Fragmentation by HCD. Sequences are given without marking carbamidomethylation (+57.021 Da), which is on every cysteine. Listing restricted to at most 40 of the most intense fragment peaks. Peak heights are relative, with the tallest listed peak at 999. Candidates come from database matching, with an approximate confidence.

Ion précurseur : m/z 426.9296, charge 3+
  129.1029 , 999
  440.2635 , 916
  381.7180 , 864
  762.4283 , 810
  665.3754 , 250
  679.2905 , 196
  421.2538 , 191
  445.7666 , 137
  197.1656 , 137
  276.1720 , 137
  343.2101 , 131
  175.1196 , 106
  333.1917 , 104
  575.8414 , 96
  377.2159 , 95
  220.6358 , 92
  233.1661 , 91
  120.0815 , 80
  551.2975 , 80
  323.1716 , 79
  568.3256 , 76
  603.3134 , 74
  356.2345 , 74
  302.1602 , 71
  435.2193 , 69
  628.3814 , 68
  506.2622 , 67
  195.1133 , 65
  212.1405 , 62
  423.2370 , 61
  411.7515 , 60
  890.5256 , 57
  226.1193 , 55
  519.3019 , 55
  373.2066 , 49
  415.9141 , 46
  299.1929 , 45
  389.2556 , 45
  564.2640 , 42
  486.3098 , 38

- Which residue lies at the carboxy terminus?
  It is arginine (R).

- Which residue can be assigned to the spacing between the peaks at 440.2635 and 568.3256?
  For a gap of 128.0621, the match is glutamine (Q), with residue mass 128.0586.

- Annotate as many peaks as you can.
  175.1196 (y1) | 343.2101 (y3) | 440.2635 (y4) | 220.6358 (y4²⁺) | 568.3256 (y5) | 665.3754 (y6) | 333.1917 (y6²⁺) | 762.4283 (y7) | 381.7180 (y7²⁺) | 890.5256 (y8) | 445.7666 (y8²⁺) | 519.3019 (y9²⁺) | 575.8414 (y10²⁺) | 389.2556 (b3) | 356.2345 (b6²⁺) | 423.2370 (y4-NH3) | 551.2975 (y5-NH3) | 373.2066 (y7-NH3²⁺) | 299.1929 (b5-NH3²⁺) | 411.7515 (b7-NH3²⁺) | 421.2538 (precursor-NH3³⁺) | 195.1133 (internal PP) | 226.1193 (internal PQ) | 276.1720 (internal FK) | 323.1716 (internal PPQ) | 486.3098 (internal LFKP) | 120.0815 (immonium F)

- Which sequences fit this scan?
  KLFKPPQPPAR
Posterior probability: 0.99
Close rivals: none

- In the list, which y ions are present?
  y1, y3, y4, y5, y6, y7, y8, y9 and y10.

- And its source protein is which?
  Eukaryotic translation initiation factor 3 subunit H (EIF3H, O15372), residues 303 to 313.

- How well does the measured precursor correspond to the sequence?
  The theoretical value, m/z 426.9276, yields a relative error of +4.8 ppm.